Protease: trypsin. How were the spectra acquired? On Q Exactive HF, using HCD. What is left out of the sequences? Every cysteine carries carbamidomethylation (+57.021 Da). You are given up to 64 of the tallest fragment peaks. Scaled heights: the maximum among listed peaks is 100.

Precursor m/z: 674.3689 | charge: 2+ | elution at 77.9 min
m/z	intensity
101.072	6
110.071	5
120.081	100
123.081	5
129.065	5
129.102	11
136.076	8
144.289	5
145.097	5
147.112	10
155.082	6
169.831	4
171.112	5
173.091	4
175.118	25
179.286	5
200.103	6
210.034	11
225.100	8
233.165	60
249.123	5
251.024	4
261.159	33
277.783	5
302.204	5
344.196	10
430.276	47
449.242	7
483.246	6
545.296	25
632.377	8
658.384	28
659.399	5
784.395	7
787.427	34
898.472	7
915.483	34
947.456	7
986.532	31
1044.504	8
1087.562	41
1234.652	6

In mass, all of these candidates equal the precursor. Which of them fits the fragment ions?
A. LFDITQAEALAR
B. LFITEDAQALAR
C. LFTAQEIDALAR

Answer: C (LFTAQEIDALAR).

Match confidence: very strong
Identified fragments: 175.12 is y1; 430.28 is y4; 545.30 is y5; 658.38 is y6; 787.43 is y7; 915.48 is y8; 986.53 is y9; 1087.56 is y10; 1234.65 is y11; 261.16 is b2; 898.47 is y8-NH3; 449.24 is y8-H2O^2; 344.20 is b3-H2O; 233.17 is a2; 145.10 is internal-TA-CO; 155.08 is internal-TA-H2O; 173.09 is internal-TA; 200.10 is internal-AQ; 249.12 is internal-FT; 101.07 is Q immonium; 120.08 is F immonium